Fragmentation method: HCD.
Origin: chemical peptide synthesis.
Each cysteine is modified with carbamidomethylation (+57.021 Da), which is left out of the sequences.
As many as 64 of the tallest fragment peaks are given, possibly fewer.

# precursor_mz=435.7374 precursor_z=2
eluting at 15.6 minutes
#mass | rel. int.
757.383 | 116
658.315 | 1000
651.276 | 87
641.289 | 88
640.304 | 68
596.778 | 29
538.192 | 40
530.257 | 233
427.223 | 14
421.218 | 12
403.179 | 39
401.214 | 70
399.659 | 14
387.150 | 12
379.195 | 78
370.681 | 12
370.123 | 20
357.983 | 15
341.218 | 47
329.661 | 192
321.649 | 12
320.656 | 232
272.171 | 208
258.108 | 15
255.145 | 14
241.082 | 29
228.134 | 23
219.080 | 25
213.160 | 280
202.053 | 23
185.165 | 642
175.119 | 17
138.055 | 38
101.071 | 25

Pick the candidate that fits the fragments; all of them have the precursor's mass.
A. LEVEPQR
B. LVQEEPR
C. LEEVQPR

LVQEEPR, labeled B.

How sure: very high
Identified fragments: 658.315 (y5), 185.165 (a2), 213.160 (b2), 530.257 (y4), 320.656 (y5-H2O²⁺), 272.171 (y2), 329.661 (y5²⁺), 757.383 (y6), 641.289 (y5-NH3), 379.195 (y6²⁺), 401.214 (y3), 640.304 (y5-H2O), 341.218 (b3), 101.071 (imm Q), 228.134 (int VQ), 175.119 (y1), 258.108 (int QE), 427.223 (parent-NH3²⁺), 255.145 (y2-NH3), 370.681 (y6-NH3²⁺), 387.150 (int QEE)